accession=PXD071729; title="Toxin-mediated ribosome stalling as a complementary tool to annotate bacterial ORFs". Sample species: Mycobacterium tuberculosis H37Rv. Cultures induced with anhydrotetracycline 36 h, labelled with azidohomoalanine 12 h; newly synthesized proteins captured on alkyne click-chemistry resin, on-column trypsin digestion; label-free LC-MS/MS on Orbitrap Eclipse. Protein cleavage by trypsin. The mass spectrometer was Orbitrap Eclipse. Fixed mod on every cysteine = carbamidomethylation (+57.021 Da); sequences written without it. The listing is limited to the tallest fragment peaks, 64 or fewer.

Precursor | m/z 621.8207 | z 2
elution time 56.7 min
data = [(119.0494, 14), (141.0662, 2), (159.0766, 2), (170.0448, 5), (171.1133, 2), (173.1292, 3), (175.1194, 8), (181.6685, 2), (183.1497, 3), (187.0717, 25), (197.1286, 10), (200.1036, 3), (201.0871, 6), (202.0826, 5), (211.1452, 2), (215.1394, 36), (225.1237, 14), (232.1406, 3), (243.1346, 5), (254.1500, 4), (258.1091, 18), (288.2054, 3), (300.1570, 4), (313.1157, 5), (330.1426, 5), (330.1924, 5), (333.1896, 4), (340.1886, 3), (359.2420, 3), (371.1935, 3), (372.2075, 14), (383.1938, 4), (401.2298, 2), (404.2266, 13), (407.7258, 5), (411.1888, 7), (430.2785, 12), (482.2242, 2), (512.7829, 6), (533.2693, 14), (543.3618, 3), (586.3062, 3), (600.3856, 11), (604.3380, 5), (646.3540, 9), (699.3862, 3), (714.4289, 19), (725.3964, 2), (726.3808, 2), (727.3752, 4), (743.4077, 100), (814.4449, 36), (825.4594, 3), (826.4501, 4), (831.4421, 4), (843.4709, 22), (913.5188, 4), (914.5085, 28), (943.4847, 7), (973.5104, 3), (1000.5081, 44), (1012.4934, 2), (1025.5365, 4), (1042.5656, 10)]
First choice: ELGEAPLEATGR
Certainty: 99%
Precursor mass error: +1.3 ppm | Matched intensity: 64% | Backbone bonds with an ion: 10 of 11 | Precursor neutral mass: 1241.627 Da | Residues the ladder does not order: E1-L2
Ion assignments: 141.0662 = internal TG-H2O, 159.0766 = internal TG, 171.1133 = internal LG, 175.1194 = y1+, 183.1497 = internal PL-CO, 187.0717 = internal GE, 201.0871 = internal EA, 211.1452 = internal PL, 215.1394 = a2+, 225.1237 = b2-H2O+, 232.1406 = y2+, 243.1346 = b2+, 258.1091 = internal GEA, 300.1570 = b3+, 333.1896 = y3+, 340.1886 = internal PLE, 371.1935 = internal LGEA, 372.2075 = y7++, 404.2266 = y4+, 407.7258 = y8++, 411.1888 = b4-H2O+, 482.2242 = b5-H2O+, 533.2693 = y5+, 646.3540 = y6+, 725.3964 = y7-H2O+, 726.3808 = y7-NH3+, 743.4077 = y7+, 814.4449 = y8+, 943.4847 = y9+, 1000.5081 = y10+
Probably mixed in: SNQAENGIAALR (2+), giving 202.0826 = b2+, 288.2054 = y2+, 330.1426 = b3+, 359.2420 = y3+, 430.2785 = y4+, 543.3618 = y5+, 600.3856 = y6+, 714.4289 = y7+, 843.4709 = y8+, 914.5085 = y9+, 1042.5656 = y10+